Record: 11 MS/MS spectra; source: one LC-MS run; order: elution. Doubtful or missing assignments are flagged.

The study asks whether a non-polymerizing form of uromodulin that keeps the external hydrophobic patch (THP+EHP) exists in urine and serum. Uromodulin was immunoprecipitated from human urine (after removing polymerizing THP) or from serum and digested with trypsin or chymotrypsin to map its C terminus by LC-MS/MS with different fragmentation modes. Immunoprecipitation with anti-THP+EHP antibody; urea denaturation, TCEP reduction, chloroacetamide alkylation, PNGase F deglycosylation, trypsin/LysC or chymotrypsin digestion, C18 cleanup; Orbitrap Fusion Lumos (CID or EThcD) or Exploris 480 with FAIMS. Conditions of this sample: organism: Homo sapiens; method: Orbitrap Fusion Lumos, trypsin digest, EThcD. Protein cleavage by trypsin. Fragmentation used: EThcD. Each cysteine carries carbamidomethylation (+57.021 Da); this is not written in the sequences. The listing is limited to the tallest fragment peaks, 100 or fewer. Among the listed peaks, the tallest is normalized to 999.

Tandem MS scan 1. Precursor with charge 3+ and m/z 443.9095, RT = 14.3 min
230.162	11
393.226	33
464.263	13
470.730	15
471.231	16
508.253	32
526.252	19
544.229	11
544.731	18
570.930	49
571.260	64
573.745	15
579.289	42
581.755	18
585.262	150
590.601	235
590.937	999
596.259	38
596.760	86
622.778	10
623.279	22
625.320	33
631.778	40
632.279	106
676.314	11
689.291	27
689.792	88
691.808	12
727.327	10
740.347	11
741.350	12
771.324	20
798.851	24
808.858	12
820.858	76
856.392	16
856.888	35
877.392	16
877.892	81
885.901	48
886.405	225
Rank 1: KQAQILEAEGSR (prob. 0.60)
Observed mass: 1328.707 Da
Peak labels: z6 = 632.279

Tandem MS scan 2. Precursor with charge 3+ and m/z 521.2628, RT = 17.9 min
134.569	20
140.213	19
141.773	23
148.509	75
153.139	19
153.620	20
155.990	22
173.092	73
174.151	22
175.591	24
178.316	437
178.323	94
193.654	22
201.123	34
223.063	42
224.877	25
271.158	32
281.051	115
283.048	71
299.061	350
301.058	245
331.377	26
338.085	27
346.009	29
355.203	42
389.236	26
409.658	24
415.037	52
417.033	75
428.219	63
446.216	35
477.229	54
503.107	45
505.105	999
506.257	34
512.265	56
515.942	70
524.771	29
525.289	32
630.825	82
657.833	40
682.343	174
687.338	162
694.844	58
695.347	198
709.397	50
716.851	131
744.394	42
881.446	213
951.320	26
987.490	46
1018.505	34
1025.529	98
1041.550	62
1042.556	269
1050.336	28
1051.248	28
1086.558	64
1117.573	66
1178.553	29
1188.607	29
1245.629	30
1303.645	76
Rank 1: TAEGTVAPHHVWEK (prob. 0.99)
Mods: none
Calculated mass: 1560.7685 Da
Backbone bonds with an ion: 10 of 13
Observed mass: 1560.767 Da
Stretches of unproven order: T1-A2, G4-T5, A7-P8
Peak labels: c9 = 881.446, y12^2 = 695.347, z5 = 682.343, z12^2 = 687.338, c13^2 = 716.851, y11^2 = 630.825, c12 = 1303.645, b2 = 173.092, c11 = 1117.573, z9 = 1086.558, c5 = 477.229, z8 = 987.490, c8 = 744.394, z3 = 446.216, c10 = 1018.505, z11+H = 1245.629, z10+H = 1188.607

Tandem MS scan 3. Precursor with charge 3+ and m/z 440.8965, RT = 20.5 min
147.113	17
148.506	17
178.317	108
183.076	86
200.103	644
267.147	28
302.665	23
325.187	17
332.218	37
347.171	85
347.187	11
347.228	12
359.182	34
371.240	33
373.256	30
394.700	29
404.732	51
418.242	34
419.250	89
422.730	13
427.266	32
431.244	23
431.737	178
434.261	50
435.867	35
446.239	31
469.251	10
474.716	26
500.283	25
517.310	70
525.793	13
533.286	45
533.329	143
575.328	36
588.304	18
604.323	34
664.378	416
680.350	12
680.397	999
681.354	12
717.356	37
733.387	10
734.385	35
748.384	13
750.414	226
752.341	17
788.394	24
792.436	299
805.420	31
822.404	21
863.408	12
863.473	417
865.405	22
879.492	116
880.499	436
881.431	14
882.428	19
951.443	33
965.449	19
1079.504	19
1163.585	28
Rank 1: KPQEYAACVVR (prob. 0.90)
Mods: only the fixed ones
Calculated mass: 1319.6656 Da
Backbone bonds with an ion: 7 of 10
Observed mass: 1319.668 Da
Stretches of unproven order: K1-P2, Y5-A6
Peak labels: y4 = 533.286, b6 = 717.356, c6 = 734.385, b6^2 = 359.182, y5 = 604.323, c3 = 371.240, z8 = 951.443, c7 = 805.420, y3 = 373.256, b7^2 = 394.700, c10 = 1163.585, y4^2 = 267.147, b8^2 = 474.716, c4 = 500.283, b7 = 788.394, y5^2 = 302.665, z7 = 822.404, c8 = 965.449, z9 = 1079.504, z5 = 588.304
Further peaks fit a co-eluting peptide: AQFVSTVK [z=2] - y1 = 147.113, b2 = 200.103, b3 = 347.171, y3 = 347.228, y4 = 434.261, b4 = 446.239, y5 = 533.329, y6 = 680.397, b7 = 733.387

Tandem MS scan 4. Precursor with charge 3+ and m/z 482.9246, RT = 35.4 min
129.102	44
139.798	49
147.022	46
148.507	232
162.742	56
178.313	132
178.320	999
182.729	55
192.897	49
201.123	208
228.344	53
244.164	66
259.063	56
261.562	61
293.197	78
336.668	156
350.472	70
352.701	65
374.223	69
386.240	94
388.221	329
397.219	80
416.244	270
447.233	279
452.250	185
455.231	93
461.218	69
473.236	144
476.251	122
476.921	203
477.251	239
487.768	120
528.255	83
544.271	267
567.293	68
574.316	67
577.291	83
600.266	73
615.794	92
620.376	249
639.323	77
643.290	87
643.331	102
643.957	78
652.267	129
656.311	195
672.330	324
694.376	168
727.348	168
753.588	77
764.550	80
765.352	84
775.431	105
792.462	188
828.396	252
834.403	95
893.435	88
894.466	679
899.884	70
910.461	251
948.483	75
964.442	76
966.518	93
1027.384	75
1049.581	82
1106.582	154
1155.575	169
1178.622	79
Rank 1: FKVIDTAQADNPK (prob. 0.99)
Mods: none
Calculated mass: 1445.7514 Da
Backbone bonds with an ion: 8 of 12
Observed mass: 1445.752 Da
Stretches of unproven order: F1-K2, V3-D5, P12-K13
Peak labels: b7^2 = 388.221, y6 = 672.330, y5 = 544.271, z8 = 828.396, c5 = 620.376, precursor-NH3^3 = 477.251, precursor-H2O^3 = 476.921, z6 = 656.311, c7 = 792.462, b8^2 = 452.250, z11 = 1155.575, z7 = 727.348, y6^2 = 336.668, c10 = 1106.582, y4 = 473.236, b9^2 = 487.768, b7 = 775.431, y11-H2O^2 = 577.291, z5 = 528.255, c2 = 293.197, y2 = 244.164, b6^2 = 352.701, y1-H2O = 129.102

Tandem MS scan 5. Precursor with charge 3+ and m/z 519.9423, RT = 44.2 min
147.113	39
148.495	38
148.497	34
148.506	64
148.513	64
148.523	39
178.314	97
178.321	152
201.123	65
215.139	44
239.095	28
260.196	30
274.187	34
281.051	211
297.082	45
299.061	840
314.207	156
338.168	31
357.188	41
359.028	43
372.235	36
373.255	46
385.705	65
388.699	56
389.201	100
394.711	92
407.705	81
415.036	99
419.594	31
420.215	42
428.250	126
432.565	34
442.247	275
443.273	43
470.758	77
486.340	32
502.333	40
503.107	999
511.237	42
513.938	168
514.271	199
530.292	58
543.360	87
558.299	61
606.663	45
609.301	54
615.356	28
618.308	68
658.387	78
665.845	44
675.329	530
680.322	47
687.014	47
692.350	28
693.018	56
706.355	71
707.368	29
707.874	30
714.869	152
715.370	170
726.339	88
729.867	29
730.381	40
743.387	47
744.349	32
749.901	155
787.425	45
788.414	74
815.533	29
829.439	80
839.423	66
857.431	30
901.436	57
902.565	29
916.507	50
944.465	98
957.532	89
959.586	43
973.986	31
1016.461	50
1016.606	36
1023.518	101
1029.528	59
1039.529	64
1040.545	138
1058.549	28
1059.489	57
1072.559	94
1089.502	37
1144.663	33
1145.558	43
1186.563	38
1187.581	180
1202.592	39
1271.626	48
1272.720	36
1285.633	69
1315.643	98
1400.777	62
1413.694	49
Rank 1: KQVIGDEIGDDQIK (prob. 0.99)
Mods: none
Calculated mass: 1556.8046 Da
Backbone bonds with an ion: 13 of 13
Observed mass: 1556.805 Da
Stretches of unproven order: none
Peak labels: y6 = 675.329, b8^2 = 442.247, precursor-H2O^3 M+1 = 514.271, c11 = 1187.581, c13^2 M+1 = 715.370, precursor-H2O^3 = 513.938, c13^2 = 714.869, c12 = 1315.643, c10 = 1072.559, y7^2 = 394.711, c9 = 957.532, c5 = 543.360, c6 = 658.387, b9^2 = 470.758, y7 = 788.414, b13^2 = 706.355, z12 = 1285.633, y5 = 618.308, b7^2 = 385.705, z8 = 901.436, z9 = 1016.461, z13 = 1413.694, c3 = 373.255, c7 = 787.425, y1 = 147.113, y11 = 1202.592, z11 = 1186.563, y10 = 1089.502, z3 = 372.235, c2 = 274.187, c4 = 486.340, y6^2 = 338.168, y2 = 260.196

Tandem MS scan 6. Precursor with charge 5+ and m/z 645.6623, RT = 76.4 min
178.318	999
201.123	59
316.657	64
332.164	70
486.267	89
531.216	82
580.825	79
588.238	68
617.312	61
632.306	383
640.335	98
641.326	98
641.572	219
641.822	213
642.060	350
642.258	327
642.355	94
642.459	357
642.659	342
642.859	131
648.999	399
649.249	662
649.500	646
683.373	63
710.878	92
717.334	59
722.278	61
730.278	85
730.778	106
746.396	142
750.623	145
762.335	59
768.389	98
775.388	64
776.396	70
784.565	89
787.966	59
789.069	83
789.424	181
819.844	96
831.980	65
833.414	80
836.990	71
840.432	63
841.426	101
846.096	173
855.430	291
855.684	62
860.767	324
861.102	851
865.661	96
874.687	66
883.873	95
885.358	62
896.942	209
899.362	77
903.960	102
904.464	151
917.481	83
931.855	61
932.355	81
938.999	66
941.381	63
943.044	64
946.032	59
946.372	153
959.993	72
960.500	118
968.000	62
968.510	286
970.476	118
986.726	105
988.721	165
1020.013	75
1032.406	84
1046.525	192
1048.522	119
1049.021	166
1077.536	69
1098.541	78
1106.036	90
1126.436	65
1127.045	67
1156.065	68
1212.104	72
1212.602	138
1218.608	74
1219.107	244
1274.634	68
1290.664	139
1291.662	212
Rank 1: GGHMMGGGHMMGWDQMGSHYSQMTPEQMK (prob. 0.90)
Mods: none
Calculated mass: 3223.2683 Da
Backbone bonds with an ion: 13 of 28
Observed mass: 3223.275 Da
Stretches of unproven order: G1-M5, G7-W13, G17-S18, H19-S21, Q22-M23, P25-E26
Peak labels: y5 = 632.306, precursor-NH3^5 M+1 = 642.459, precursor-H2O^5 = 642.060, precursor-NH3^5 M+2 = 642.659, precursor-NH3^5 = 642.258, c27^3 = 988.721, c26^3 M+1 = 946.372, c21^3 = 750.623, precursor-NH3^5 M+3 = 642.859, c14^2 M+1 = 730.778, z14^2 = 819.844, z15^2 = 883.873, c14^2 = 730.278, c28^3 = 1032.406, c5 = 531.216, c18^2 M+1 = 932.355, c23^3 = 836.990, c6 = 588.238, y5^2 = 316.657, z16^2 = 941.381, y23^3 = 885.358, c18^2 = 931.855, y13^2 = 762.335, z6 = 717.334, c26^3 = 946.032

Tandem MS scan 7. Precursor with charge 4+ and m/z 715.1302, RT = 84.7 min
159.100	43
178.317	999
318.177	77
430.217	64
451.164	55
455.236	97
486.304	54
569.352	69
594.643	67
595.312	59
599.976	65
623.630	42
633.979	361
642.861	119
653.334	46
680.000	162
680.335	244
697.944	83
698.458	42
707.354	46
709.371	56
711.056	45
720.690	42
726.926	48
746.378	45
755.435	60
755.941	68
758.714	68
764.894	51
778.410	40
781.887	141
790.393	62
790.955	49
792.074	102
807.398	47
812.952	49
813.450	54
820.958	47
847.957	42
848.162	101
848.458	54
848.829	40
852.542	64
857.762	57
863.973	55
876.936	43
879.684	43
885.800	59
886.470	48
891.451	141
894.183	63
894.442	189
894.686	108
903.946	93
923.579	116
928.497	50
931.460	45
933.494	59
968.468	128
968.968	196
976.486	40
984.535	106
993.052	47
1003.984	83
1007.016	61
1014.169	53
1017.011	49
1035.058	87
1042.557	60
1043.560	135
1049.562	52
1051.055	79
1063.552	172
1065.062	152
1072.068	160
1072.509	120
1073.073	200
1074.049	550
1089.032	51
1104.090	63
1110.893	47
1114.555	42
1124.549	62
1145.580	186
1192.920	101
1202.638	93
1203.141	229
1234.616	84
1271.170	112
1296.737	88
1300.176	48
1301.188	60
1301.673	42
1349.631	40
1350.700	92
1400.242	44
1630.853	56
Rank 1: VSNHTPHTLETDGRFPEAAVLVPITR (prob. 0.99)
Mods: none
Calculated mass: 2856.4882 Da
Backbone bonds with an ion: 18 of 25
Observed mass: 2856.492 Da
Stretches of unproven order: V1-S2, T5-P6, L9-T11, F15-P16, A19-V20, P23-I24
Peak labels: z22^2 M+1 = 1203.141, c17^2 M+1 = 968.968, c21^2 = 1145.580, c14^2 = 781.887, c8 = 891.451, c17^2 = 968.468, z9 = 923.579, z23^2 = 1271.170, z18^2 = 984.535, c4 = 455.236, c16^2 = 903.946, z22^2 = 1202.638, c25^2 = 1350.700, z12 = 1296.737, z19^2 = 1035.058, c11 = 1234.616, c18^2 = 1003.984, c3 = 318.177, z5 = 569.352, z14^2 M+1 = 755.941, z8 = 852.542, c7 = 790.393, z14^2 = 755.435, z24^3 = 885.800, z15^2 M+1 = 813.450, y4 = 486.304, c20^2 = 1089.032, z15^2 = 812.952, c24^2 = 1300.176, z13^2 = 726.926, y15^2 = 820.958, c6 = 653.334, z1 = 159.100, y6 = 698.458, b20^3 = 720.690, c12 = 1349.631

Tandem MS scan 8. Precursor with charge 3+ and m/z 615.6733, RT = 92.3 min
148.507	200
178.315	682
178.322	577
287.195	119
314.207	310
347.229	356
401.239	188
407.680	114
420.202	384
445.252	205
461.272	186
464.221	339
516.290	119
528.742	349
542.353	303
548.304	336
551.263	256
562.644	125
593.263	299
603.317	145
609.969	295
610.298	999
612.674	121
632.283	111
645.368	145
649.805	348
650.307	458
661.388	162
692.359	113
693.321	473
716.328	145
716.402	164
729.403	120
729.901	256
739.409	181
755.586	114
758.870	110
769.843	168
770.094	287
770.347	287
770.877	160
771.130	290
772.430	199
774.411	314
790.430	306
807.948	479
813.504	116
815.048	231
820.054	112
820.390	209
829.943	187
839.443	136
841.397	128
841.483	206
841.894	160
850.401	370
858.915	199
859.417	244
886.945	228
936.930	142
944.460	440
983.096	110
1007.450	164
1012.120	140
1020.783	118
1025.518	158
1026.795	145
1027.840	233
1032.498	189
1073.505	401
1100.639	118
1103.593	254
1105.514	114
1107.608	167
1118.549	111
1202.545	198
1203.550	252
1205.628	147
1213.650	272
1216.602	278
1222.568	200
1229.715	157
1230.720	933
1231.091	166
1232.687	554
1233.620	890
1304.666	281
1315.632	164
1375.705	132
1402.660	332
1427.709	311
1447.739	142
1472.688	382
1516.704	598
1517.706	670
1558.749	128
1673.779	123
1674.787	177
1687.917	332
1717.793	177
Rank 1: LGDVLSHMYLASAALKR (prob. 0.90)
Mods: none
Calculated mass: 1843.9978 Da
Backbone bonds with an ion: 8 of 16
Observed mass: 1843.998 Da
Stretches of unproven order: L1-G2, V4-H7, M8-Y9, L10-S12, A14-L15
Peak labels: c16 = 1687.917, z5 = 542.353, c12 = 1304.666, z14^2 = 772.430, c9-H = 1032.498, z15^2 = 829.943, c7 = 739.409, z10 = 1107.608, c13 = 1375.705, z2 = 287.195, z8 = 813.504

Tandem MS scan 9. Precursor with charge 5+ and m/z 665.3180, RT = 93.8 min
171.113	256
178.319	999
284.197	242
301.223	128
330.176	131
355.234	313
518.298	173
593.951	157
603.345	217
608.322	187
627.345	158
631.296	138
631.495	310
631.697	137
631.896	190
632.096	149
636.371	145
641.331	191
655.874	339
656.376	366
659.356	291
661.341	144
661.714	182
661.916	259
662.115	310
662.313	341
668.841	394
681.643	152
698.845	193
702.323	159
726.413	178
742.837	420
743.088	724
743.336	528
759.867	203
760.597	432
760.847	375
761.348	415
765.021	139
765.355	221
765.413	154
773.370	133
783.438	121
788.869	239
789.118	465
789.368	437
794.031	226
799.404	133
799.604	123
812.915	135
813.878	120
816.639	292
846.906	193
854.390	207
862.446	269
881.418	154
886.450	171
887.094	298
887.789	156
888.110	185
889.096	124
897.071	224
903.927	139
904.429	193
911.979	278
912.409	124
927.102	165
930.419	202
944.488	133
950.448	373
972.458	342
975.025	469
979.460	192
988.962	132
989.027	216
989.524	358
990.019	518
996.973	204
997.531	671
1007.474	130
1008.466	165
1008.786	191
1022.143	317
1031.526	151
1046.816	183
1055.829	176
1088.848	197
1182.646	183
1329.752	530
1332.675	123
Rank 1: GLLAYTELPHASCDFNHDPHSAIVDASQTR (prob. 0.99)
Mods: only the fixed ones
Calculated mass: 3321.5473 Da
Backbone bonds with an ion: 18 of 29
Observed mass: 3321.554 Da
Stretches of unproven order: G1-L2, L8-H10, A11-D14, P19-H20, A22-A26
Peak labels: y20^3 = 743.336, c26^3 = 950.448, c17^2 = 972.458, z6+H = 662.313, c28^3 = 1022.143, b4 = 355.234, y28^5 M+1 = 631.495, precursor-NH3^5 M+1 = 662.115, precursor-NH3^5 = 661.916, b2 = 171.113, b3 = 284.197, c21^3 = 794.031, c20^3 M+1 = 765.355, z25^3 = 930.419, y13^2 = 698.845, c15^2 = 846.906, c16^2 M+1 = 904.429, c27^3 = 979.460, y12^2 = 641.331, y28^5 M+3 = 631.896, c11-H = 1182.646, precursor-H2O^5 = 661.714, c29^3 = 1055.829, b5 = 518.298, c7 = 765.413, z10 = 1031.526, c6 = 636.371, c20^3 = 765.021, c16^2 = 903.927, y28^5 = 631.296, y28^5 M+2 = 631.697, z9 = 944.488, c14^2 = 773.370, c3 = 301.223

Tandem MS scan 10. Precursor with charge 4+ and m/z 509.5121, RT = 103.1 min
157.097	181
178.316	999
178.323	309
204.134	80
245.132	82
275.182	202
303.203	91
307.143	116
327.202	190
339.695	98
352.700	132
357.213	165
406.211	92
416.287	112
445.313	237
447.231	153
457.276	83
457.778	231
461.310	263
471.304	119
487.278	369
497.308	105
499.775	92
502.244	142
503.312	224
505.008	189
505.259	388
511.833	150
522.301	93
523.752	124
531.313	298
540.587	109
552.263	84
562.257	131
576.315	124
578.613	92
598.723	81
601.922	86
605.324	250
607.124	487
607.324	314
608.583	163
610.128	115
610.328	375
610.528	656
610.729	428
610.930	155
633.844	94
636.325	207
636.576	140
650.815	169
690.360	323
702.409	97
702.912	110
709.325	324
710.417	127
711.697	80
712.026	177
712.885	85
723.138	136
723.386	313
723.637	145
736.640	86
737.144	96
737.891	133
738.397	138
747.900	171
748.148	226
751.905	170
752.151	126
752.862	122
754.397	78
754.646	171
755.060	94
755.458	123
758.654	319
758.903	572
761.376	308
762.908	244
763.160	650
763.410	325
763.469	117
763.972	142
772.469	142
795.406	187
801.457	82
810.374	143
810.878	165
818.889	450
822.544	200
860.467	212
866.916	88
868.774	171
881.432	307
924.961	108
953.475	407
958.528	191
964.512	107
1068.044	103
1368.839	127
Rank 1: TRDGDFSLHGLTGFDLVGK (prob. 0.99)
Mods: none
Calculated mass: 2034.0171 Da
Backbone bonds with an ion: 14 of 18
Observed mass: 2034.019 Da
Stretches of unproven order: T1-R2, D3-G4, S7-H9
Peak labels: c15^2 = 818.889, c18^2 = 953.475, precursor-NH3^4 = 505.259, c6 = 709.325, c14^2 = 761.376, z17^2 = 881.432, y5 = 531.313, c2 = 275.182, precursor-H2O^4 = 505.008, z15^2 = 795.406, b12^2 = 650.815, b15^2 M+1 = 810.878, c4 = 447.231, b15^2 = 810.374, b14^3 = 502.244, z14^2 M+1 = 738.397, z14^2 = 737.891, c5 = 562.257, c9^2 = 523.752, b14^2 = 752.862, y4 = 416.287, b15^3 = 540.587, c17^2 = 924.961, y6^2 = 339.695, c11^3 = 406.211, y3 = 303.203, b16^2 = 866.916, c10^2 = 552.263, y2 = 204.134

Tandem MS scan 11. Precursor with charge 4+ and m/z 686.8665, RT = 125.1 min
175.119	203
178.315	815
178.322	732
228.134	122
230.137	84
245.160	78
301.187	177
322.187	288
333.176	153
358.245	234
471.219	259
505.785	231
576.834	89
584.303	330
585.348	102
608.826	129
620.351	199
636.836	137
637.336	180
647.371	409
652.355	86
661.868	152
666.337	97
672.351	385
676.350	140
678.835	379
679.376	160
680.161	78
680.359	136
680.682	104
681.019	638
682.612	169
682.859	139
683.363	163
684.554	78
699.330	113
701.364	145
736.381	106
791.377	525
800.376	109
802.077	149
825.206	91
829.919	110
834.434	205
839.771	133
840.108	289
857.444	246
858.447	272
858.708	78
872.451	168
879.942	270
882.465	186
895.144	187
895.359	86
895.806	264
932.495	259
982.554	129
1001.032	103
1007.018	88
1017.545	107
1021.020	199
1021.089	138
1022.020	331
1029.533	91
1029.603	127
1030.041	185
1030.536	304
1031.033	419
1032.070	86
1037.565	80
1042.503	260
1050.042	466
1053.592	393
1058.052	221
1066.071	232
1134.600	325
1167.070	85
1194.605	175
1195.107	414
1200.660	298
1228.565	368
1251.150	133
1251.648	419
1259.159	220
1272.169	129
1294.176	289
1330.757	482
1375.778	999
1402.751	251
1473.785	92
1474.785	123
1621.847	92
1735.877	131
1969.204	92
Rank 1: LNLTSTSLANLEAGAFDKLPGHTFAR (prob. 0.99)
Mods: none
Calculated mass: 2743.4293 Da
Backbone bonds with an ion: 15 of 25
Observed mass: 2743.437 Da
Stretches of unproven order: T4-T6, S7-N10, L11-E12, A13-G14, F16-D17, L19-P20, T23-F24
Peak labels: z20^2 = 1050.042, z23^2 M+1 = 1195.107, c6 = 647.371, z12^2 = 672.351, c22^2 = 1134.600, c25^2 = 1294.176, y24^3 M+1 = 840.108, c18^2 = 932.495, c14 = 1402.751, z16^2 = 857.444, c3 = 358.245, c21^2 = 1066.071, z9^2 = 505.785, y20^2 = 1058.052, y24^2 = 1259.159, z24^3 = 834.434, y1 = 175.119, z8 = 882.465, z11^2 M+1 = 637.336, z23^2 = 1194.605, precursor-NH3^4 = 682.612, z25^3 = 872.451, y23^3 = 802.077, precursor-NH3^4 M+1 = 682.859, z11^2 = 636.836, y12^2 = 680.359, z24^2 = 1251.150, y24^3 = 839.771, c17 = 1735.877, c15 M+1 = 1474.785, b2 = 228.134, z14^2 = 736.381, c15 = 1473.785, z2 = 230.137, c20^2 = 1037.565, c2 = 245.160